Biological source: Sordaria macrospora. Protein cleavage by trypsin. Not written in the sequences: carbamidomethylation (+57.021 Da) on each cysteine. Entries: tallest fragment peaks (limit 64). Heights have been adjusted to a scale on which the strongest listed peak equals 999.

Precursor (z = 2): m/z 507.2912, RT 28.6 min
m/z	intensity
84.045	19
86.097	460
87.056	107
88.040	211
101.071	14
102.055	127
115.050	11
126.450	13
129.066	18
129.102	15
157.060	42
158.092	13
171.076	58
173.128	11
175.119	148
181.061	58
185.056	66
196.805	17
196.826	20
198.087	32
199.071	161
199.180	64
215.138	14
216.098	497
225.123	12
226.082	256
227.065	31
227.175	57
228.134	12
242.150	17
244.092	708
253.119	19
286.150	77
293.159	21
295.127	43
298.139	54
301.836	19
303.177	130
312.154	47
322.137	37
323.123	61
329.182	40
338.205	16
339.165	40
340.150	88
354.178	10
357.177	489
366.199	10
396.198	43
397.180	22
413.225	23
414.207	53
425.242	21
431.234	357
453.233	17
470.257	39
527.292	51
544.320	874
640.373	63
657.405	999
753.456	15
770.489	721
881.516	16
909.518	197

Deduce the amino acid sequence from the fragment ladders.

Precursor m/z = 507.2912, charge = 2+, neutral mass = 1012.568 Da.

Series: y; read from: C-terminus; start: water plus a proton (19.018):
y1 175.119: +156.101 = R
y2 303.177: +128.058 = Q
y3 431.234: +128.057 = Q
y4 544.320: +113.086 = L/I
y5 657.405: +113.085 = L/I
y6 770.489: +113.084 = L/I
MH+ minus the last y ion: 243.09 = a mass that would fit D + Q, or E + N, or G + W

b-ion ladder, read starting at the N-terminus, from a single proton (1.007):
b2 244.092: +243.085 = a mass that would fit D + Q, or E + N, or G + W
b3 357.177: +113.085 = L/I
b4 470.257: +113.080 = L/I

These steps get as far as {243.085}LLLQQR, leaving the gaps open. L = Leu or Ile.

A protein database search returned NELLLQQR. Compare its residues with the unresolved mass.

NE weighs 243.086, for the gap of 243.085.
Peptide mass: 1012.567 Da (calculated).

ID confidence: 99%
Annotated peaks: y5 at 657.405, y4 at 544.320, y6 at 770.489, b2 at 244.092, a2 at 216.098, b3 at 357.177, imm L/I at 86.097, y3 at 431.234, b2-H2O at 226.082, y1 at 175.119, y2 at 303.177, imm E at 102.055, a1 at 87.056, b3-NH3 at 340.150, y2-NH3 at 286.150, internal LL-CO at 199.180, y5-NH3 at 640.373, internal LL at 227.175, y3-NH3 at 414.207, y4-NH3 at 527.292, a3 at 329.182, b3-H2O at 339.165, b4 at 470.257, b2-NH3 at 227.065, y3-H2O at 413.225, imm E-H2O at 84.045, internal LQ at 242.150, b4-NH3 at 453.233, y7-H2O at 881.516, y6-NH3 at 753.456, imm Q at 101.071, y1-NH3 at 158.092